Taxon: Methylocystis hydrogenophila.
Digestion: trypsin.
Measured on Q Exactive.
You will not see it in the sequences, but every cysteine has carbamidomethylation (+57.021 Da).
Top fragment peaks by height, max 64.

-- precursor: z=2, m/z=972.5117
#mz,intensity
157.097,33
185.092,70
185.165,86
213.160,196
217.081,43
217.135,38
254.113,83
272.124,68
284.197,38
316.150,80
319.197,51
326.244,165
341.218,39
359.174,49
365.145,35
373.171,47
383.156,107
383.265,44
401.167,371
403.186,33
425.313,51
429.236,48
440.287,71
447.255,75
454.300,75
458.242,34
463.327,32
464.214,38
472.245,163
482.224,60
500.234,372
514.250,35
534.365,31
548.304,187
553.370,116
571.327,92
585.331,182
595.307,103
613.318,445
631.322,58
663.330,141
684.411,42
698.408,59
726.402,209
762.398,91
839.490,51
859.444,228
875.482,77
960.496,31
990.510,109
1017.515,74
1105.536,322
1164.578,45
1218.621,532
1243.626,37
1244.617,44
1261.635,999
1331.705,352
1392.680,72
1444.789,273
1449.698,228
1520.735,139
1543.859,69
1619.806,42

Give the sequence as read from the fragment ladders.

Given a precursor m/z of 972.5117 and a charge of 2+, the neutral mass equals 1943.009 Da.

Beginning at water plus a proton (19.018), read the y ions from the C-terminus:
y 319.197: +300.179 = an open gap
y 447.255: +128.058 = possibly Q, or A + G (order not shown)
y 548.304: +101.049 = T
y 663.330: +115.026 = D
y 762.398: +99.068 = V
y 875.482: +113.084 = L/I
y 990.510: +115.028 = D
y 1105.536: +115.026 = D
y 1218.621: +113.085 = L/I
y 1331.705: +113.084 = L/I
y 1444.789: +113.084 = L/I
y 1543.859: +99.070 = V
End of the y ladder to MH+: 400.16 = an open gap

The b ions, taken from the N-terminus, build up from a proton (1.007):
b2 185.092: +184.085 = possibly P + S (order not shown)
b3 272.124: +87.032 = S
b4 401.167: +129.043 = E
b5 500.234: +99.067 = V
b6 613.318: +113.084 = L/I
b7 726.402: +113.084 = L/I
b8 839.490: +113.088 = L/I

Together the steps give [gap 184.085]SEVLLLDDLVDT[gap 128.058][gap 300.179], with each open stretch written as its mass. Each L may be isoleucine.

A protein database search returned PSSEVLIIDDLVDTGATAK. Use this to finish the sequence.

The gap of 184.085 is PS, calculated 184.085.
The gap of 128.058 is GA, calculated 128.059.
The gap of 300.179 is TAK, calculated 300.180.
Its calculated mass is 1943.010 Da, and the precursor gives 1943.009.

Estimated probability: 99%
Marked peaks: y12 = 1218.62 | b6 = 613.32 | b5 = 500.23 | b4 = 401.17 | y13 = 1331.71 | y11 = 1105.54 | y14 = 1444.79 | b7 = 726.40 | internal VL = 213.16 | y6 = 548.30 | internal VLI = 326.24 | y7 = 663.33 | y10 = 990.51 | b4-H2O = 383.16 | b6-H2O = 595.31 | y8 = 762.40 | internal VL-CO = 185.17 | b3-H2O = 254.11 | internal SEV = 316.15 | y9 = 875.48 | y5 = 447.26 | b2 = 185.09 | y15 = 1543.86 | b3 = 272.12 | b5-H2O = 482.22 | a7 = 698.41 | y3 = 319.20 | b8 = 839.49 | y9-H2O(2+) = 429.24 | a4 = 373.17 | internal SE = 217.08 | a2 = 157.10